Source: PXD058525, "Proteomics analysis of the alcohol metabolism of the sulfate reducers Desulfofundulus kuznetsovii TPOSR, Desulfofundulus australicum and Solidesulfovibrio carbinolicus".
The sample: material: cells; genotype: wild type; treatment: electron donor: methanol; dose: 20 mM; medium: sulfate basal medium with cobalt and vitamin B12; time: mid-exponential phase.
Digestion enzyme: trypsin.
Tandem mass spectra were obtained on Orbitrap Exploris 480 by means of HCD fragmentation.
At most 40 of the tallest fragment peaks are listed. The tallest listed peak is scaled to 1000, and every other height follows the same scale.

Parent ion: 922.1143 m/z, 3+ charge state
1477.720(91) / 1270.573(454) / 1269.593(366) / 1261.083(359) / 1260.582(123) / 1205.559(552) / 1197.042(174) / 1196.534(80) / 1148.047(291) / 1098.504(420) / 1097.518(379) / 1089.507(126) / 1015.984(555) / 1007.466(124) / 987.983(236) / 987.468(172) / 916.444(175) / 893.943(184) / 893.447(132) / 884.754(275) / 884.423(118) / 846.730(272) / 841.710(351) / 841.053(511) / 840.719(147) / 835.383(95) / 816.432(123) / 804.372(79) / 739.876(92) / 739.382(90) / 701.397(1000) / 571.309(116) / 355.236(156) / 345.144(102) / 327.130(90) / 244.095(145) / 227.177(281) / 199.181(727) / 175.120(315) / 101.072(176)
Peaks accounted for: 175.120 = y1 +R, 701.397 = y6, 816.432 = y7 +D, 1477.720 = y15, 739.382 = y15^2+, 893.447 = y18^2+ +GNH, 987.468 = y20^2+ +GM, 1015.984 = y21^2+ +G, 1097.518 = y22^2+ +Y, 1148.047 = y23^2+ +T, 1205.559 = y24^2+ +D, 1269.593 = y25^2+ +Q, 846.730 = y25^3+, 227.177 = b2 +II, 355.236 = b3 +Q, 571.309 = b5 +DT, 884.423 = y18-H2O^2+, 1007.466 = y21-NH3^2+, 1196.534 = y24-H2O^2+, 1197.042 = y24-NH3^2+, 1260.582 = y25-H2O^2+, 1261.083 = y25-NH3^2+, 1270.573 = b12-NH3, 199.181 = a2, 916.444 = precursor-NH3^3+, 244.095 = internal-QD, 327.130 = internal-QDT-H2O, 345.144 = internal-QDT, 101.072 = immonium Q, 739.876 = y15^2+ M+1, 893.943 = y18^2+ M+1
Sequence: IIQDTYGGMGNHGGGAFSGKDPSKVDR
Certainty: probable
Lower-ranked matches: nothing close
Mods: none; Molecular formula: C117H182N36O40S; Bonds covered: 11 of 26; Precursor neutral mass: 2763.321 Da; Order not fixed by the main ion series: G8-M9, G10-H12, G13-K20, P22-D26